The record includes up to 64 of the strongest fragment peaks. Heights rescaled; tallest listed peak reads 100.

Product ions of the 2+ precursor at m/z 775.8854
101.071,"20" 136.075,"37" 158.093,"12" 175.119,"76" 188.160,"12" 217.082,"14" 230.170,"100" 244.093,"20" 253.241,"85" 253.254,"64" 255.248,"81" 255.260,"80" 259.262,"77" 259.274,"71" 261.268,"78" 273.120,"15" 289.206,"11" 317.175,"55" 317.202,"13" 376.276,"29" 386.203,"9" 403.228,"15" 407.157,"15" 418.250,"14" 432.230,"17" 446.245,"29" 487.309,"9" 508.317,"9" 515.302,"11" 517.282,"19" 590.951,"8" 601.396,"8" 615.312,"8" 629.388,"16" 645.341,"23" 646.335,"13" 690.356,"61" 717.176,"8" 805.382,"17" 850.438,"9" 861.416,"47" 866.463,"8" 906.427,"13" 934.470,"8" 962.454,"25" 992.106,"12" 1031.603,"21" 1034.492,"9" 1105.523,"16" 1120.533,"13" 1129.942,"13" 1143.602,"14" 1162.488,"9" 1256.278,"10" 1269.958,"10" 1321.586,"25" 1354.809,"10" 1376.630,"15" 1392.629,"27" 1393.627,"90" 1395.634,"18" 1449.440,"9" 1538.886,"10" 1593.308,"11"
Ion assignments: 175.119 is y(1) +R, 403.228 is y(3) +LD, 690.356 is y(5) +TW, 805.382 is y(6) +D, 906.427 is y(7) +T, 1034.492 is y(8) +Q, 1105.523 is y(9) +A, 317.202 is b(1) +[TMT6plex]-S, 446.245 is b(2) +E, 517.282 is b(3) +A, 645.341 is b(4) +Q, 861.416 is b(6) +TD, 962.454 is b(7) +T, 158.093 is y(1)-NH3, 273.120 is y(2)-NH3, 386.203 is y(3)-NH3, 289.206 is a(1), 418.250 is a(2), 934.470 is a(7), 101.071 is Q immonium, 230.170 is whole tag
Candidate: [TMT6plex]-SEAQTDTWLDR
Estimated confidence: very strong, 99%
Close rivals: none close
Modifications: a TMT 6/10/11-plex tag on the N-terminus
Chemical formula: C63[13C]4H104N17[15N]O24
Precursor mass error: -0.8 ppm
Cleavages seen: 9 of 10
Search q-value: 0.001
From protein: Alanine--tRNA ligase (MGAL_10B073105, A0A8B6H6K2)
Species: Mytilus galloprovincialis
Precursor neutral mass: 1549.756 Da
Stretches of unproven order: L9-D10

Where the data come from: The sample originates from Mytilus galloprovincialis. Sample conditions: material: oocytes; multiplexed conditions: seawater control, DMSO 1.5 M, ethylene glycol 1.5 M, each cryoprotectant with flash freezing or monitored slow freezing; fraction: 1. Protease used: trypsin. For these measurements the instrument was LTQ Orbitrap Elite.